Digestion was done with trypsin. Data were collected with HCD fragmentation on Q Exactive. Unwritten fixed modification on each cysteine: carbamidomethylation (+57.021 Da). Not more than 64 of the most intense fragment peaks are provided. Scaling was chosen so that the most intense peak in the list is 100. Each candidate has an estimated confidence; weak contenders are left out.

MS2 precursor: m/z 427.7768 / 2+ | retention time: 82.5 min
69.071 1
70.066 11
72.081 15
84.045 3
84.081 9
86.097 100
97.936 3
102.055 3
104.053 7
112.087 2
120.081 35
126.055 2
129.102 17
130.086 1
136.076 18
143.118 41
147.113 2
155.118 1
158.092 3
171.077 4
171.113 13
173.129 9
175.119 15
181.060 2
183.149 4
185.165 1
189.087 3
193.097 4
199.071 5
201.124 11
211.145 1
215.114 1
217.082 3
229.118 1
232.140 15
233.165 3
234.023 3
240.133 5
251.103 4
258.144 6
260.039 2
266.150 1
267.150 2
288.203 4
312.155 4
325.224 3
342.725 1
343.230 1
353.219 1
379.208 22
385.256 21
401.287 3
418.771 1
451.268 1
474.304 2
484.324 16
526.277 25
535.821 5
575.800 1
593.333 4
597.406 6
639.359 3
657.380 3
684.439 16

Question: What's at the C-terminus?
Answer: Arginine, written R.

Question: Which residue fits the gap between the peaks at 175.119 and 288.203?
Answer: The gap amounts to 113.084; the matching residue is leucine or isoleucine (L/I) at residue mass 113.084.

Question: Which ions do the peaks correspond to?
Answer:
- y1, 175.119
- y2, 288.203
- y3, 385.256
- y4, 484.324
- y5, 597.406
- y6, 684.439
- y6++, 342.725
- b2, 171.113
- b3, 258.144
- y1-NH3, 158.092
- b3-H2O, 240.133
- b4-H2O, 353.219
- a2, 143.118
- p-H2O++, 418.771
- internal LS-CO, 173.129
- internal PL-CO, 183.149
- internal LS, 201.124
- internal PL, 211.145
- P immonium, 70.066
- V immonium, 72.081
- L/I immonium, 86.097
- R-NH3 immonium, 112.087

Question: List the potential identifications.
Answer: GLSLVPLR (prob. 0.99)

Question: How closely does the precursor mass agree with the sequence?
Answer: Error in ppm: +0.6 (calculated m/z 427.7765).

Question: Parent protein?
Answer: FAD-binding PCMH-type domain-containing protein (NEMVEDRAFT_v1g50036, A7RU77), residues 902 to 909; it is shared, with other genes numbering 1.